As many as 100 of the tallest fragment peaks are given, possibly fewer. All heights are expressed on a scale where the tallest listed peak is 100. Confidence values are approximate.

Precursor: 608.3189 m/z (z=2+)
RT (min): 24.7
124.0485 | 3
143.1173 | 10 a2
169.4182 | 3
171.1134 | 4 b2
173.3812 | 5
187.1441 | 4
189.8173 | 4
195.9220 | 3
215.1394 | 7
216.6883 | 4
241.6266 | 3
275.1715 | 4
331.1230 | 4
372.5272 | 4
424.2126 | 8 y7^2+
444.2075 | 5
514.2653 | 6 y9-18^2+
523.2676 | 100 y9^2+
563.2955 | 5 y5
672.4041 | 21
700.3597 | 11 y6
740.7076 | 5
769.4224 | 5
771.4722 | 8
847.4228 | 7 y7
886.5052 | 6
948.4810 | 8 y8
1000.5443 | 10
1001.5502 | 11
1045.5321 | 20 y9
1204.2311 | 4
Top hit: AVPTFHGTVMR (confidence 0.99)
Share of listed intensity explained: 59%
Backbone bonds with an ion: 5 of 10
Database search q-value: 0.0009
Protein: Leucine-binding protein domain-containing protein (FEAC_01550, A0A0D8FY18)
Location: 264-274
Protein's organism: Ferrimicrobium acidiphilum
Observed mass: 1214.623 Da
Cleavage: one end was not made by the enzyme

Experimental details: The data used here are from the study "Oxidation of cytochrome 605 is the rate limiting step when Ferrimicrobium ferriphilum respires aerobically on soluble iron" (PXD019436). Species of origin: Ferrimicrobium acidiphilum DSM 19497. The sample: strain: DSM 19497; material: cells. Digestion protease: trypsin. The instrument in this experiment was Orbitrap Fusion; ions were fragmented by HCD.